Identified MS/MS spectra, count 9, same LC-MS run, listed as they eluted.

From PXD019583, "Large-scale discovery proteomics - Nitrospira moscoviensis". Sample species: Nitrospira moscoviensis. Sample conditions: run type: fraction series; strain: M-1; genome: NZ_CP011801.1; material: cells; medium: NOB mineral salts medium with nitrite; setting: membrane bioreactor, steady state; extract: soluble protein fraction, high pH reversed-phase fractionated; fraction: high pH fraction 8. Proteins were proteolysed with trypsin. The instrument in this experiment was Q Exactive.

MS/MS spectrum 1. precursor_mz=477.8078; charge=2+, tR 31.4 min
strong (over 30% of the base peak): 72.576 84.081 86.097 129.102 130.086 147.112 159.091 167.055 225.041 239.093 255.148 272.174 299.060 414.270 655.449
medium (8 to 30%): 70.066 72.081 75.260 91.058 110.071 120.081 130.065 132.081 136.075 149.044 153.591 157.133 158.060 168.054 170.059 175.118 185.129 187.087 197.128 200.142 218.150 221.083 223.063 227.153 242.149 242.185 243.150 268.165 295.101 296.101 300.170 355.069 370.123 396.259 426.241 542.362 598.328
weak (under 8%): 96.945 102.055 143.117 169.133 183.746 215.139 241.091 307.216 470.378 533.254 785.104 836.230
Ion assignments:
- immonium P, 70.07
- immonium V, 72.08
- immonium K-NH3, 84.08
- immonium L/I, 86.10
- y1-H2O, 129.10
- y1-NH3, 130.09
- y1, 147.11
- immonium W, 159.09
- y2, 218.15
- PVA internal, 268.17
- a2, 272.17
- b2, 300.17
- y4-H2O, 396.26
- y4, 414.27
- y5, 542.36
- y6, 655.45
Proposed sequence: WILKPVAK, probability 99%
Monoisotopic mass: 953.6062 Da

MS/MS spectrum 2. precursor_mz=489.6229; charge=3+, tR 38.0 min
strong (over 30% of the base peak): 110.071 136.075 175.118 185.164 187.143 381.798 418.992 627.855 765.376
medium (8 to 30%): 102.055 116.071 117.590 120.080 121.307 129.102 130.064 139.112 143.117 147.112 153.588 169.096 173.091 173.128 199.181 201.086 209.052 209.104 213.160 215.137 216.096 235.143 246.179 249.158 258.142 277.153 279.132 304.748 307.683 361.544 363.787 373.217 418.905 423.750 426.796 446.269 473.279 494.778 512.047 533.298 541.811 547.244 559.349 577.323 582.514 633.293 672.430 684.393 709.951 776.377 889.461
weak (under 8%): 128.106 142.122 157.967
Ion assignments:
- immonium H, 110.07
- immonium F, 120.08
- y1, 175.12
- a2, 185.16
- b2, 213.16
- y11+++, 418.91
- y7++, 423.75
- y8++, 473.28
- y9-NH3++, 533.30
- y9++, 541.81
- y10++, 577.32
- y11++, 627.86
- y12++, 684.39
Proposed sequence: VITAHVGRPFTIR, probability 99%
Monoisotopic mass: 1465.8518 Da

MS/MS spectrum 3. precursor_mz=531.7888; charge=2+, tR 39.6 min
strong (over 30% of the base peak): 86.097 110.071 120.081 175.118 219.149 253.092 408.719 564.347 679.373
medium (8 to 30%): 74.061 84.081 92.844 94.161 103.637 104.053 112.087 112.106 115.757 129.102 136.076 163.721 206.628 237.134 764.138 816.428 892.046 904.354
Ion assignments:
- immonium L/I, 86.10
- immonium H, 110.07
- immonium R-NH3, 112.09
- immonium F, 120.08
- immonium Y, 136.08
- y1, 175.12
- a2, 219.15
- VH internal, 237.13
- HD internal, 253.09
- y6++, 408.72
- y4, 564.35
- y5, 679.37
- y6, 816.43
Proposed sequence: FVHDLYLR, probability 99%
Monoisotopic mass: 1061.5658 Da

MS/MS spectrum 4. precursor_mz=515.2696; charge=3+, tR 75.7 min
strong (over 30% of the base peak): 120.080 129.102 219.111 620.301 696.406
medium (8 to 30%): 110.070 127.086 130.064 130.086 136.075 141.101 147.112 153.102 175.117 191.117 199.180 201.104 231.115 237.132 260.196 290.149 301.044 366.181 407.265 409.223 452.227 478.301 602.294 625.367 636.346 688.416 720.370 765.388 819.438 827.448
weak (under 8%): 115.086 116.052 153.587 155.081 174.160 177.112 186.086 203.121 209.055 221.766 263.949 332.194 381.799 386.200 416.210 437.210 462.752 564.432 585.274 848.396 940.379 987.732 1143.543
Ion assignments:
- immonium F, 120.08
- GP-CO internal, 127.09
- y1-H2O, 129.10
- y1-NH3, 130.09
- y1, 147.11
- GP internal, 155.08
- AF-CO internal, 191.12
- AF internal, 219.11
- y2, 260.20
- AFA internal, 290.15
- AFI internal, 332.19
- FAF internal, 366.18
- y3, 407.27
- b4, 416.21
- y8++, 462.75
- y4, 478.30
- b6-H2O, 602.29
- b6, 620.30
- y5, 625.37
- y6, 696.41
- y7, 827.45
- b8, 848.40
Proposed sequence: KAESFGPMAFAFIK, probability 99%
Monoisotopic mass: 1542.7905 Da

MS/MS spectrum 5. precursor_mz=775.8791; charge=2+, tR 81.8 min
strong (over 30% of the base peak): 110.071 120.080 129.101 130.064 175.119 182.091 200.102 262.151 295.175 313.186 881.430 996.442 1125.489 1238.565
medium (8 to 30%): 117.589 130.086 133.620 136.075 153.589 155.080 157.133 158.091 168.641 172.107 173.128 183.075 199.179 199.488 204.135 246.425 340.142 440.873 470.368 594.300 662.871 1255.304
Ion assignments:
- immonium F, 120.08
- y1-NH3, 158.09
- a2, 172.11
- y1, 175.12
- b2-H2O, 182.09
- b2-NH3, 183.08
- b2, 200.10
- y2, 262.15
- b3-H2O, 295.18
- b3, 313.19
- y5, 594.30
- y7, 881.43
- y8, 996.44
- y9, 1125.49
- y10, 1238.57
Proposed sequence: QALIEDTWNAFSR, probability 99%
Monoisotopic mass: 1549.7525 Da

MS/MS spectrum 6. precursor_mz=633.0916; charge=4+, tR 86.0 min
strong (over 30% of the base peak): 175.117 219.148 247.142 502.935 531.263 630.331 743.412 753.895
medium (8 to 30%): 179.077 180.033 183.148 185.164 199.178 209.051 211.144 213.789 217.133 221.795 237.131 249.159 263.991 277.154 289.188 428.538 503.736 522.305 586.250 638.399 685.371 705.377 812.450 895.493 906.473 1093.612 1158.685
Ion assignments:
- y1, 175.12
- y4, 531.26
- b5, 586.25
- y5, 630.33
- y6, 743.41
- b15++, 812.45
- y7, 906.47
Proposed sequence: QRADDKLAALQTQLAYLVNQNR, probability 90%
Monoisotopic mass: 2528.3459 Da

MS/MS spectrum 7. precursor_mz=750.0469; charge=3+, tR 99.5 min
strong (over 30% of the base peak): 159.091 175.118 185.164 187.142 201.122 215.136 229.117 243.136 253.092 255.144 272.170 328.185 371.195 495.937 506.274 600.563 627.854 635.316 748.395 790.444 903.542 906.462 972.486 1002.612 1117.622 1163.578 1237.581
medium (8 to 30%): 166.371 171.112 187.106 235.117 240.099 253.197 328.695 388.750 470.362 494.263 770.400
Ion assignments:
- b2, 171.11
- y1, 175.12
- y2-NH3, 255.14
- y2, 272.17
- y4, 506.27
- y5, 635.32
- y6, 748.40
- y8, 906.46
- b9, 972.49
- y11, 1163.58
Proposed sequence: AVMNSVIEQLADAGTIEYAPR, probability 90%
Monoisotopic mass: 2247.1205 Da

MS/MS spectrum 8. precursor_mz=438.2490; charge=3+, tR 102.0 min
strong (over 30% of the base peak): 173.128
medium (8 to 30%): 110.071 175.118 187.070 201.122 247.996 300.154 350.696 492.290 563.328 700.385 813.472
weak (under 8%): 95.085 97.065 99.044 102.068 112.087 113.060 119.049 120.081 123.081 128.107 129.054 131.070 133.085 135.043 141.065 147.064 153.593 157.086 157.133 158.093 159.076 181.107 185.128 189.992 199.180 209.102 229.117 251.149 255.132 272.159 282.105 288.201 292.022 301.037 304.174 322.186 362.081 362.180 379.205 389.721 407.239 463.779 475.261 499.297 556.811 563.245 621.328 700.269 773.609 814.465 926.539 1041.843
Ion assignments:
- immonium H, 110.07
- immonium R-NH3, 112.09
- immonium F, 120.08
- AL-CO internal, 157.13
- y1-NH3, 158.09
- DA-CO internal, 159.08
- a2, 173.13
- y1, 175.12
- HA-CO internal, 181.11
- AL internal, 185.13
- DA internal, 187.07
- b2, 201.12
- HA internal, 209.10
- LD internal, 229.12
- LH internal, 251.15
- LDA internal, 300.15
- y2-H2O, 304.17
- y2, 322.19
- y6++, 350.70
- y3-NH3, 362.18
- y3, 379.21
- y7++, 407.24
- y8++, 463.78
- y4-NH3, 475.26
- y4, 492.29
- y9++, 499.30
- y10++, 556.81
- y5, 563.33
- y6, 700.39
- y7, 813.47
Proposed sequence: SLDALLHALGFR, probability 99%
Monoisotopic mass: 1311.7299 Da

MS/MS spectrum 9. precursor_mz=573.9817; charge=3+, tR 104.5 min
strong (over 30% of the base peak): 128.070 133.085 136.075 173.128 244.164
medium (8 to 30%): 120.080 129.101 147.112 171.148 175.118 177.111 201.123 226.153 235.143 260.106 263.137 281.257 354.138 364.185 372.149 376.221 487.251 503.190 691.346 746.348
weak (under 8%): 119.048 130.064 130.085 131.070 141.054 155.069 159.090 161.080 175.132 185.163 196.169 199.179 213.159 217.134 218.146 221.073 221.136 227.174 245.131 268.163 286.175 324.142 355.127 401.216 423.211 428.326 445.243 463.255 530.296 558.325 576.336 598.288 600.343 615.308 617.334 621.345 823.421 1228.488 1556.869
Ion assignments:
- y1-H2O, 129.10
- y1-NH3, 130.09
- immonium Y, 136.08
- y1, 147.11
- a2, 173.13
- VL-CO internal, 185.16
- LL-CO internal, 199.18
- b2, 201.12
- VL internal, 213.16
- LM-CO internal, 217.13
- y2-H2O, 226.15
- LL internal, 227.17
- YV-CO internal, 235.14
- y2, 244.16
- LM internal, 245.13
- MQ internal, 260.11
- YV internal, 263.14
- LTA-H2O internal, 268.16
- LTA internal, 286.18
- b3, 364.19
- QAGD internal, 372.15
- LYV internal, 376.22
- b4-H2O, 445.24
- b4, 463.26
- y5, 487.25
- b5-H2O, 558.33
- b5, 576.34
- y6-NH3, 598.29
- y6, 615.31
- y7, 746.35
Proposed sequence: SLYVLLTALMQAGDPK, probability 99%
Monoisotopic mass: 1718.9277 Da